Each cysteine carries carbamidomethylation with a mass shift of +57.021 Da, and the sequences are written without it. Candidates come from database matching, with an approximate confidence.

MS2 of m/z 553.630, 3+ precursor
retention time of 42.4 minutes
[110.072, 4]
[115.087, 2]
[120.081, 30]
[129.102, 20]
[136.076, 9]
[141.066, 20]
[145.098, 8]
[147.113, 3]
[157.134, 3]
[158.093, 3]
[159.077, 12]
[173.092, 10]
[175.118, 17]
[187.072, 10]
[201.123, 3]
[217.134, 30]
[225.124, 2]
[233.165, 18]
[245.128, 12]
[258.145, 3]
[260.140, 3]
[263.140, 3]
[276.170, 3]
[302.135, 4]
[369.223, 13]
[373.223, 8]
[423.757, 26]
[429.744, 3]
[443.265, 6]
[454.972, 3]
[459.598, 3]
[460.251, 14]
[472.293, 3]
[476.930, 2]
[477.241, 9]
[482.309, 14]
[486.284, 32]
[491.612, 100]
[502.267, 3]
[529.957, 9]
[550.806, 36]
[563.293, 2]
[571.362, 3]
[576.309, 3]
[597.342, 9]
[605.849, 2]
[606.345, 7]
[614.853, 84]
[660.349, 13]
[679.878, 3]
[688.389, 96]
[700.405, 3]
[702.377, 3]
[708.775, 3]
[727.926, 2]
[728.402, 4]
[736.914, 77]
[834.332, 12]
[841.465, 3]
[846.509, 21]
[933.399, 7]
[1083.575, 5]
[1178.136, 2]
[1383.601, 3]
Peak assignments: y1 +R (175.118); y2 +T (276.170); y3 +P (373.223); y4 +S (460.251); y6 +LE (702.377); y7++ +R (429.744); y8++ +L (486.284); y9++ +E (550.806); y10++ +K (614.853); y11++ +F (688.389); y12++ +P (736.914); y12+++ (491.612); y13+++ +D (529.957); b2 +AD (187.072); y1-NH3 (158.093); y9-NH3 (1083.575); y10-H2O++ (605.849); y10-NH3++ (606.345); y11-NH3++ (679.878); y12-NH3++ (728.402); a2 (159.077); int. PF-CO (217.134); int. PF (245.128); int. KE (258.145); int. PFKE (502.267); imm(F) (120.081)
Ranking:
1. ADPFKELRLESPTR (0.90)
Molecular formula: C73H119N21O23; Protein match: Delta-sarcoglycan (SGCD, Q92629); Protein positions: 184-197; Species: Homo sapiens

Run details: Taxon: Homo sapiens. Proteolysis was carried out with trypsin. Fragment ions were generated by HCD.